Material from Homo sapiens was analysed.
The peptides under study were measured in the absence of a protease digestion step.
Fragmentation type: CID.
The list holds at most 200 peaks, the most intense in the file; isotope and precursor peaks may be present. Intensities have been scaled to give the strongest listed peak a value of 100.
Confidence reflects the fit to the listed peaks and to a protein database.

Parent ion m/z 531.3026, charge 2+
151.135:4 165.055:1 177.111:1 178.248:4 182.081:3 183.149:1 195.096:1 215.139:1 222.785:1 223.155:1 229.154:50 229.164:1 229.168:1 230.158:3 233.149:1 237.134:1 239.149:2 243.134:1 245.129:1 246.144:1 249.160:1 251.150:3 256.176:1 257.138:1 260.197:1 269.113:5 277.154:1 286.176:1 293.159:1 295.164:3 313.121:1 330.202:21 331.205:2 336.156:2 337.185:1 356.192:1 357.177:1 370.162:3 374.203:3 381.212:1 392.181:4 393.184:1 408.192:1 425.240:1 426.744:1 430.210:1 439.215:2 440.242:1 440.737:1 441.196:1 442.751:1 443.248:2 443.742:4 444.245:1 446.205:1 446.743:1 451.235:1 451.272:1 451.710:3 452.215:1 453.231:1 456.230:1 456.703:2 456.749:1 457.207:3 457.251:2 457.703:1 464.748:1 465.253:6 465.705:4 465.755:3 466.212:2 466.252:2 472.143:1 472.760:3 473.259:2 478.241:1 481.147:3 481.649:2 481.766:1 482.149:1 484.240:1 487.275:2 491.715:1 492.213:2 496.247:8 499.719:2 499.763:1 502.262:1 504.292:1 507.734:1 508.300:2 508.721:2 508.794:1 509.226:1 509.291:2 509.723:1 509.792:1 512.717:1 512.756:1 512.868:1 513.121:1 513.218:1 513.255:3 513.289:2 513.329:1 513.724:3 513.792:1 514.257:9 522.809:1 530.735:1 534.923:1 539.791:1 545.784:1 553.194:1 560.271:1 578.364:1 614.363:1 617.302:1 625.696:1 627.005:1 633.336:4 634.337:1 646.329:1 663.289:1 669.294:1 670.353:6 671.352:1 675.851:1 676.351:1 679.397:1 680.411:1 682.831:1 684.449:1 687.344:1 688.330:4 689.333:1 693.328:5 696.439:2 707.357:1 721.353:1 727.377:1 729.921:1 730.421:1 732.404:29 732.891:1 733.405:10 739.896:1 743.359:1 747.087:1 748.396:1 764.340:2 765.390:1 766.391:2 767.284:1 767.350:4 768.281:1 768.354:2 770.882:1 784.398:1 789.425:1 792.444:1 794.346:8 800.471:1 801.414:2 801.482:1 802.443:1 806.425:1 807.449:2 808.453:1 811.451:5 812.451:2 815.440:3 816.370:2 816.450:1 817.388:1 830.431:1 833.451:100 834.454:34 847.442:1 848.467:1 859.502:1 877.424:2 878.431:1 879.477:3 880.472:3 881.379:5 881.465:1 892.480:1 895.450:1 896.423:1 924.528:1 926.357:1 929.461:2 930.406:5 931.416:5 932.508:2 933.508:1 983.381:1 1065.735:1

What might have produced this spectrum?
VRTFEVTPI
Match confidence: 99%

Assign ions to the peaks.
y2 = 229.154, y2 isotope = 230.158, b2-NH3 = 239.149, b2 = 256.176, y3 = 330.202, y3 isotope = 331.205, b8-H2O²⁺ = 456.749, b8-H2O²⁺ isotope = 457.251, y8-H2O²⁺ = 472.760, y8-H2O²⁺ isotope = 473.259, y8²⁺ = 481.766, b4 = 504.292, b5 = 633.336, b5 isotope = 634.337, b6 = 732.404, b6 isotope = 733.405, y7 = 806.425, b7-H2O = 815.440, b7-H2O isotope = 816.450, b7 = 833.451, b7 isotope = 834.454

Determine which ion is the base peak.
Peak m/z 833.451 -> b7: the first 7 residues (VRTFEVT), charge 1+.

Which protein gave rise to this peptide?
Delta(14)-sterol reductase LBR (LBR, Q14739), residues 194 to 202.

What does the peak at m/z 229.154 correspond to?
At m/z 229.154 the ion is y2, which denotes the last 2 residues (PI), charge 1+.